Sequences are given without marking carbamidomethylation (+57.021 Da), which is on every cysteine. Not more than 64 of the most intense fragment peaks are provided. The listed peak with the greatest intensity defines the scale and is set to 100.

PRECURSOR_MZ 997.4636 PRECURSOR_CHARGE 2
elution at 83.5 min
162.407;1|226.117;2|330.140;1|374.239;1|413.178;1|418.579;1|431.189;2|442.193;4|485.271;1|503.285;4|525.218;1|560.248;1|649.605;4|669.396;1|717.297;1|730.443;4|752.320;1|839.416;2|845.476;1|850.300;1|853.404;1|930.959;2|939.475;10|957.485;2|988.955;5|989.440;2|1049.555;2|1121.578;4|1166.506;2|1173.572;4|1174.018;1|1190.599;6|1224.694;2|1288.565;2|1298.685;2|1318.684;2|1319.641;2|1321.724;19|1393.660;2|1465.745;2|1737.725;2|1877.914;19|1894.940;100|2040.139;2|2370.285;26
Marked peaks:
ion	m/z
y(3)	374.239
y(4)	503.285
y(6)	730.443
y(7)	845.476
y(9)	1121.578
y(10)	1288.565
b(3)	330.140
b(4)	431.189
y(4)-H2O	485.271
y(8)-NH3	957.485
y(10)-H3PO4	1190.599
y(11)-H3PO4	1318.684
y(12)-H3PO4	1465.745
b(4)-H2O	413.178
b(5)-H2O	560.248
b(10)-H3PO4	1166.506
b(12)-H3PO4	1393.660
p-NH3²⁺	988.955
Best match: NSQTFKS[Phospho]FEDKVENIK - 99%
Elemental formula: C84H133N22O32P; Explained intensity: 17%; Cleavages seen: 8 of 15; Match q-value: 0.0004; From protein: Tumor protein D54-like isoform X1 (LOC113094683, A0A6P6P616); Location: 200-215; Neutral mass: 1992.913 Da; Order not fixed by the main ion series: N1-Q3, F5-K6, F8-E9, K11-V12, N14-K16

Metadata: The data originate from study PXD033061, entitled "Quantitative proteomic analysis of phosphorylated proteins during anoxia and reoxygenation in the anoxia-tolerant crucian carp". Source organism: Carassius carassius. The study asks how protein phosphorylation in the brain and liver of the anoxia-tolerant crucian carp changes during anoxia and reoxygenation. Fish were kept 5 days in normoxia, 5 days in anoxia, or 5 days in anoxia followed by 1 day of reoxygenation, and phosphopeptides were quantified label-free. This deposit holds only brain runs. Recorded for this sample: material: brain; extract: phosphopeptides (TiO2 enrichment). The digestion used trypsin. Analysis was carried out on Q Exactive.